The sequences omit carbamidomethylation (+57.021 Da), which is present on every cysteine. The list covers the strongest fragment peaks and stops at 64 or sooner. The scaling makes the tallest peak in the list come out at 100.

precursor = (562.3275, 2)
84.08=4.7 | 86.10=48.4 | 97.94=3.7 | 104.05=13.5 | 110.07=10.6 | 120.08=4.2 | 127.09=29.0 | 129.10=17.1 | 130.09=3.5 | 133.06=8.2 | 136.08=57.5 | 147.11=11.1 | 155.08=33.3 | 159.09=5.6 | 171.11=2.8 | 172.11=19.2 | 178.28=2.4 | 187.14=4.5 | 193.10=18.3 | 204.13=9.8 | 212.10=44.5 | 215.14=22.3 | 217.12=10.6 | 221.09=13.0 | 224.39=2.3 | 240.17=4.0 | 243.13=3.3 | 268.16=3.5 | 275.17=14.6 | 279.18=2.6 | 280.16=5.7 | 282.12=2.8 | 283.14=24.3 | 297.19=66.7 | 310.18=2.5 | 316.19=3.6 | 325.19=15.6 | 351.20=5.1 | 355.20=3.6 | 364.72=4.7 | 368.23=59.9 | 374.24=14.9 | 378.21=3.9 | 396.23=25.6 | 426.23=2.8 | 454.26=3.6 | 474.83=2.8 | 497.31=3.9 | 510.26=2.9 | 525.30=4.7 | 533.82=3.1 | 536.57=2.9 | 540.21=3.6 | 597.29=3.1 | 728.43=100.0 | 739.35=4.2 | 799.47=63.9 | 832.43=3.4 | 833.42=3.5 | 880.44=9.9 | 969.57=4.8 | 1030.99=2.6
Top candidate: GPGLAPTGVVAGK, probability 0.99
PTMs: none; Chemical formula: C50H86N14O15; Theoretical neutral mass: 1122.6397 Da; Explained intensity: 67%; Backbone bonds with an ion: 10 of 12; Species: Nematostella vectensis
Annotated peaks:
- 84.08: immonium K-NH3
- 86.10: immonium L/I
- 127.09: a2
- 129.10: y1-H2O
- 130.09: y1-NH3
- 147.11: y1
- 155.08: b2
- 171.11: internal GL
- 204.13: y2
- 212.10: b3
- 268.16: internal PGL
- 275.17: y3
- 297.19: a4
- 316.19: y7^2+
- 325.19: b4
- 355.20: internal PTGV
- 364.72: y8^2+
- 368.23: a5
- 374.24: y4
- 378.21: b5-H2O
- 396.23: b5
- 454.26: internal PTGVV
- 525.30: y12-NH3^2+
- 533.82: y12^2+
- 728.43: y8
- 799.47: y9
- 969.57: y11

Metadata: The specimen is from Nematostella vectensis. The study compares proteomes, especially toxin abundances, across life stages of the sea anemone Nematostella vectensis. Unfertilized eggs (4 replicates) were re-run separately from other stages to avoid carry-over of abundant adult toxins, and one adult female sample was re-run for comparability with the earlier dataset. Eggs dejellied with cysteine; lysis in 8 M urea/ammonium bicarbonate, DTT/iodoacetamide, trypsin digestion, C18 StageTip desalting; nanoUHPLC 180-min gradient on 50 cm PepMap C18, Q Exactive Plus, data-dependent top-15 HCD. The protein sample was treated with trypsin for digestion. Processing: isotope clusters collapsed and converted to charge 1; other peaks left as measured.